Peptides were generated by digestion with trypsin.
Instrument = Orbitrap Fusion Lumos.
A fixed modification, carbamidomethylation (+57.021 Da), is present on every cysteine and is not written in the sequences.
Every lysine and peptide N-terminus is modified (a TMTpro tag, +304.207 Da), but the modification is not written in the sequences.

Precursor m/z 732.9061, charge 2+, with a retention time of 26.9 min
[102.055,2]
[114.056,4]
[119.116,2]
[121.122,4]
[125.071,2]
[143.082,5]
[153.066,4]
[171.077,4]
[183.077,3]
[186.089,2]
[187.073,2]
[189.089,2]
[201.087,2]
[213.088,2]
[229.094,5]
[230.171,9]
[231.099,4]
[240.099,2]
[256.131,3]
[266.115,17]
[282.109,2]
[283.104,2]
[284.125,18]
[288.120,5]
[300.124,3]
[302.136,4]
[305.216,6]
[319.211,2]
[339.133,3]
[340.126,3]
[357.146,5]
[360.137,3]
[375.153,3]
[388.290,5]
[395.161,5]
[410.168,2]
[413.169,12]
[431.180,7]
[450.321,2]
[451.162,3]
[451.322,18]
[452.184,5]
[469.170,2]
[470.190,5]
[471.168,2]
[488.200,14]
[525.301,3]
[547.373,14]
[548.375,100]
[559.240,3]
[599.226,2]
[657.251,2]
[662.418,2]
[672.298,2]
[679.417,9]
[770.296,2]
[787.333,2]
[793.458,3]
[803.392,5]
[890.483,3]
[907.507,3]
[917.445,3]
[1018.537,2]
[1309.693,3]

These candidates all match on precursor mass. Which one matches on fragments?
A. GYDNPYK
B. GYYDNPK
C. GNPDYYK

B - GYYDNPK.

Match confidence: 98%
Explained peaks:
y(2): 548.375
y(1): 451.322
tag ion: 305.216
b(4): 803.392
b(5): 917.445
b(2): 525.301
y(3): 662.418